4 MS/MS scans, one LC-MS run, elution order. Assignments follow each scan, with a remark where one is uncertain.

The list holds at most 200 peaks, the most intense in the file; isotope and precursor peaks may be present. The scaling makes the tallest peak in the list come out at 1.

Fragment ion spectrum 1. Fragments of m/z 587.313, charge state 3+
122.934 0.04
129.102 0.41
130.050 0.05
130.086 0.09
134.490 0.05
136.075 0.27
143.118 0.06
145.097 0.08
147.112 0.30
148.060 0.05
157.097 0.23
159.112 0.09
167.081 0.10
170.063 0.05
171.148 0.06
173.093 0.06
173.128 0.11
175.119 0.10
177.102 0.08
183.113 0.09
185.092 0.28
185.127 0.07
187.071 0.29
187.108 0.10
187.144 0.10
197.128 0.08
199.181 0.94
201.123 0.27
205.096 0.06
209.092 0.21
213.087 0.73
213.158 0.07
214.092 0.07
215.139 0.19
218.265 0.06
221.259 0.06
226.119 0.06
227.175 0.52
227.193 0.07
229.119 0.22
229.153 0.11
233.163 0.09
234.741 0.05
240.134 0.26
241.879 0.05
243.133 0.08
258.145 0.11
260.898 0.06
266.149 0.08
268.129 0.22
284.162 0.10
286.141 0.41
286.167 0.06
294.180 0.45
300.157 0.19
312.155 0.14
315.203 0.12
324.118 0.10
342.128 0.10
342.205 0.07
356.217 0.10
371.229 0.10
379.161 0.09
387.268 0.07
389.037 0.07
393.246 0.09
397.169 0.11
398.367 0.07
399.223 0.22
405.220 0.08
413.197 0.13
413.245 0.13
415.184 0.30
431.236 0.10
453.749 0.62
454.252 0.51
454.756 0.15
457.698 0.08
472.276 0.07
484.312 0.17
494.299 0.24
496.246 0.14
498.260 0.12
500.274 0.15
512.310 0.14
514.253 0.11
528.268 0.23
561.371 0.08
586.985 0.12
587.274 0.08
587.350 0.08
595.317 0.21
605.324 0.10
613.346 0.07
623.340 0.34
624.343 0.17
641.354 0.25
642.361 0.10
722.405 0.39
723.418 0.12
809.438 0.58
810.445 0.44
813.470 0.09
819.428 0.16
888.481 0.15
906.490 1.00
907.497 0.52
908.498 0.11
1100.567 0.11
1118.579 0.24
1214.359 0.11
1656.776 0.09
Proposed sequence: LIEGVEPDPSVETVFK at M+1
Confidence in the match: 0.99
Annotated peaks:
147.112	y1
294.180	y2
393.246	y3
197.128	y3++
494.299	y4
623.340	y5
722.405	y6
809.438	y7
405.220	y7++
906.490	y8
453.749	y8++
1118.579	y10
227.175	b2
356.217	b3
512.310	b5
641.354	b6
129.102	y1-H2O
130.086	y1-NH3
605.324	y5-H2O
888.481	y8-H2O
1100.567	y10-H2O
199.181	a2
484.312	a5
157.097	internal GV
159.112	internal SV-CO
167.081	internal PS-H2O
173.128	internal TV-CO
183.113	internal TV-H2O
185.092	internal PS
187.071	internal EG
187.108	internal SV
201.123	internal TV
213.087	internal PD
215.139	internal IE-CO
229.119	internal VE
243.133	internal IE
266.149	internal PSV-H2O
268.129	internal EGV-H2O
284.162	internal PSV
286.141	internal EGV
300.157	internal IEG
324.118	internal EPD-H2O
342.128	internal EPD
397.169	internal PDPS
399.223	internal IEGV
415.184	internal EGVE
514.253	internal PSVET
214.092	internal PD iso1
454.252	y8++ iso1
454.756	y8++ iso2
624.343	y5 iso1
642.361	b6 iso1
810.445	y7 iso1
907.497	y8 iso1
908.498	y8 iso2

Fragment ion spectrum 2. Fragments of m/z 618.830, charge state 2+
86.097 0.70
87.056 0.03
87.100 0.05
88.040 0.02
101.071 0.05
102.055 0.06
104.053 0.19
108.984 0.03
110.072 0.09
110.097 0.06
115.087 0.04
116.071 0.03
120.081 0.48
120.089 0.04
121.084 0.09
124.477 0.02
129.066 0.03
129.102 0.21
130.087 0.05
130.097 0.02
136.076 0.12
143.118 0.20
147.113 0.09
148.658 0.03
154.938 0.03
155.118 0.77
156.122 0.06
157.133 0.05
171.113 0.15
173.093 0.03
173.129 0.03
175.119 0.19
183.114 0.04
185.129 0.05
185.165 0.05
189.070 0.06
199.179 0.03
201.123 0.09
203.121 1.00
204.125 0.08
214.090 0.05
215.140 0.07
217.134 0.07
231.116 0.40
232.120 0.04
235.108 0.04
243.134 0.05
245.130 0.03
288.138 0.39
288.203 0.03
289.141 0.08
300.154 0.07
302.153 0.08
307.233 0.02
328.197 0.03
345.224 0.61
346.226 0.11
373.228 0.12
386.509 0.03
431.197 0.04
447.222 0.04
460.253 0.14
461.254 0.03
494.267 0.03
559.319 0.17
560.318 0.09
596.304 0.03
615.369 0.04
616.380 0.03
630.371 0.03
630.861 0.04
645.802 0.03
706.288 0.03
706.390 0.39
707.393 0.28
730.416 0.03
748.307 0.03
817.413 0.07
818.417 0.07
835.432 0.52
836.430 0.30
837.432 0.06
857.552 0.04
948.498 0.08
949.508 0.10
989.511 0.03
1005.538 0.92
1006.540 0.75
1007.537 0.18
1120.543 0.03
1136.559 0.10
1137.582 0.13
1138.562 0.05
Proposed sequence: VMGLEFVDGIR at M+1
Confidence in the match: 0.99
Annotated peaks:
175.119	y1
288.203	y2
345.224	y3
460.253	y4
559.319	y5
706.390	y6
835.432	y7
1005.538	y9
231.116	b2
288.138	b3
328.197	y3-NH3
817.413	y7-H2O
494.267	y9-H2O++
203.121	a2
143.118	internal GL-CO
171.113	internal GL
189.070	internal MG
215.140	internal LE-CO
243.134	internal LE
300.154	internal GLE
302.153	internal MGL
431.197	internal MGLE
447.222	internal GLEF
86.097	immonium L/I
88.040	immonium D
102.055	immonium E
104.053	immonium M
120.081	immonium F
87.100	immonium L/I iso1
121.084	immonium F iso1
204.125	a2 iso1
232.120	b2 iso1
289.141	b3 iso1
346.226	y3 iso1
461.254	y4 iso1
560.318	y5 iso1
707.393	y6 iso1
818.417	y7-H2O iso1
836.430	y7 iso1
837.432	y7 iso2
1006.540	y9 iso1
1007.537	y9 iso2

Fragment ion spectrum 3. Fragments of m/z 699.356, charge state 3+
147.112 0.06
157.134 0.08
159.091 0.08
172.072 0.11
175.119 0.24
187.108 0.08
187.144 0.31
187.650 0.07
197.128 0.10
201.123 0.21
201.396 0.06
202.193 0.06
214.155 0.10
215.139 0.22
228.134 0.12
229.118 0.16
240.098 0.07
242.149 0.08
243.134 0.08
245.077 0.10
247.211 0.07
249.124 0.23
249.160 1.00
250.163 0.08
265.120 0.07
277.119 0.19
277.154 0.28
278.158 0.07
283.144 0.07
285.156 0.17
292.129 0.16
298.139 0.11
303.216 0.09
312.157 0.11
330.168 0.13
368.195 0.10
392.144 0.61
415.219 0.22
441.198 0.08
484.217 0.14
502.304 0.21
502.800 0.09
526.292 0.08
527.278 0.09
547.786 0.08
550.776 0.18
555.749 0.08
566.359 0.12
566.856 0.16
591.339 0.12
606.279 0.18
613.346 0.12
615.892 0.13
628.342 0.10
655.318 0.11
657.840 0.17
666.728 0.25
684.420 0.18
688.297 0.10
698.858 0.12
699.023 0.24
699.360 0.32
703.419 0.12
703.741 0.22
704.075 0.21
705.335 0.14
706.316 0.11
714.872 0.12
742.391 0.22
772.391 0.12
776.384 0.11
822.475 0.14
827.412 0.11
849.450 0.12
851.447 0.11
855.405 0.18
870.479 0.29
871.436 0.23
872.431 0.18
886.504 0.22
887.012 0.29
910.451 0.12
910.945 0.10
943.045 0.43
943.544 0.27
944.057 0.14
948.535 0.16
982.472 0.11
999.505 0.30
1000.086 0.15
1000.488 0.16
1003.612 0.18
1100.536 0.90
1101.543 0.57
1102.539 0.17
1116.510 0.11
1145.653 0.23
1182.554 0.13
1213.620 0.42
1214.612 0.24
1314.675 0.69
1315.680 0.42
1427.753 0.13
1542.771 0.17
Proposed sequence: LYFEDITLTQEEFYKR at M+1
Confidence in the match: 0.99
Annotated peaks:
175.119	y1
303.216	y2
613.346	y4
742.391	y5
871.436	y6
999.505	y7
1100.536	y8
550.776	y8++
1213.620	y9
1314.675	y10
657.840	y10++
1427.753	y11
1542.771	y12
277.154	b2
982.472	y7-NH3
827.412	y13-H2O++
249.160	a2
699.023	precursor+++
312.157	internal DIT-H2O
330.168	internal DIT
392.144	internal FED
250.163	a2 iso1
278.158	b2 iso1
699.360	precursor+++ iso1
1101.543	y8 iso1
1102.539	y8 iso2
1315.680	y10 iso1

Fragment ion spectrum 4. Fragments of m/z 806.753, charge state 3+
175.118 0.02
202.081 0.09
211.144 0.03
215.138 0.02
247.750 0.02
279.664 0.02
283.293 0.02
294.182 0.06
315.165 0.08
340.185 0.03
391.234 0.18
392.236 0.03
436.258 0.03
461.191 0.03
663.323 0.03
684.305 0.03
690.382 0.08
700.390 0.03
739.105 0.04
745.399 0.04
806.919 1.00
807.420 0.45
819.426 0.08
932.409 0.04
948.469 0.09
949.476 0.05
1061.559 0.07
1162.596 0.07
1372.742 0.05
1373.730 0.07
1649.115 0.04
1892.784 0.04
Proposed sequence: SNLINWGM[Oxidation]LPLTIEEGELPFK at M+1
Confidence in the match: 0.75
Could also be: SNLINW[Oxidation]GMLPLTIEEGELPFK at M+1 (0.20)
Annotated peaks (top candidate):
294.182	y2
391.234	y3
690.382	y6
819.426	y7
948.469	y8
1061.559	y9
1162.596	y10
1372.742	y12
202.081	b2
315.165	b3
211.144	internal LP
215.138	internal LT
340.185	internal ELP
392.236	y3 iso1
949.476	y8 iso1

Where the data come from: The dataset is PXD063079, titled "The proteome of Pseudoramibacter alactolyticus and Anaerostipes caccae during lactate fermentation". The study covers Anaerostipes caccae and Pseudoramibacter alactolyticus. Digest: trypsin. The mass spectrometer used was Q Exactive, with HCD as the fragmentation method.